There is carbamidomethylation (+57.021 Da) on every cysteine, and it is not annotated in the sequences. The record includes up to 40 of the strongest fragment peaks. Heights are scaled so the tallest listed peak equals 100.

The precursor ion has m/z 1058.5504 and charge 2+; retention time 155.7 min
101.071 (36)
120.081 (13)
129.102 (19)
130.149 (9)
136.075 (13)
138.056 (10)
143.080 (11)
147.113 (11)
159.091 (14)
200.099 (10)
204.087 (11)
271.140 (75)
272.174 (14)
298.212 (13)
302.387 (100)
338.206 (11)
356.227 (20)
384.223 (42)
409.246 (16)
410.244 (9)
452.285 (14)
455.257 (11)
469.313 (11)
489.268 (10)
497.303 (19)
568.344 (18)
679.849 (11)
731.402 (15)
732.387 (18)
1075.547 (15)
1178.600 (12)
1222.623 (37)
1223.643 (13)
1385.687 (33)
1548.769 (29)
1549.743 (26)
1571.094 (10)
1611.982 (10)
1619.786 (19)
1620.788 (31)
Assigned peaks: 101.071 [imm Q]; 120.081 [imm F]; 129.102 [y1-H2O+]; 136.075 [imm Y]; 143.080 [b2+]; 147.113 [y1+]; 200.099 [internal-AQ]; 271.140 [b3+]; 298.212 [internal-LLA]; 356.227 [y3-H2O+]; 384.223 [b4+]; 469.313 [a5+]; 489.268 [y4+]; 497.303 [b5+]; 568.344 [b6+]; 731.402 [b7+]; 732.387 [y6+]; 1075.547 [y9+]; 1222.623 [y10+]; 1223.643 [y10+ isotope]; 1385.687 [y11+]; 1548.769 [y12+]; 1619.786 [y13+]; 1620.788 [y13+ isotope]
Top hit: AAQLLAYYFTELKDDQVK
Estimated confidence: very high, 99%
Elemental formula: C98H150N22O30
Mass error: -1.2 ppm
Matched intensity: 65%
Backbone bonds with an ion: 11 of 17
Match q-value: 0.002
Precursor neutral mass: 2115.086 Da
Cleavage: one end was not made by the enzyme

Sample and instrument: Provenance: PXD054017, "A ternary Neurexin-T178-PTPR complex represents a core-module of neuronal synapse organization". The study's record names Mus musculus and Rattus norvegicus. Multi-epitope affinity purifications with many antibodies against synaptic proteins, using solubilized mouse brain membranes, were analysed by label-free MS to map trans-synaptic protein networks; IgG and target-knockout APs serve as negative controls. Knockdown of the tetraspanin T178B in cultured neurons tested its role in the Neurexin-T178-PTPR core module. Experimental condition: material: brain membrane fraction; treatment: none (input membranes); method: Q Exactive HF-X, HCD top25. The proteins underwent trypsin digestion. The experiment used HCD for fragmentation.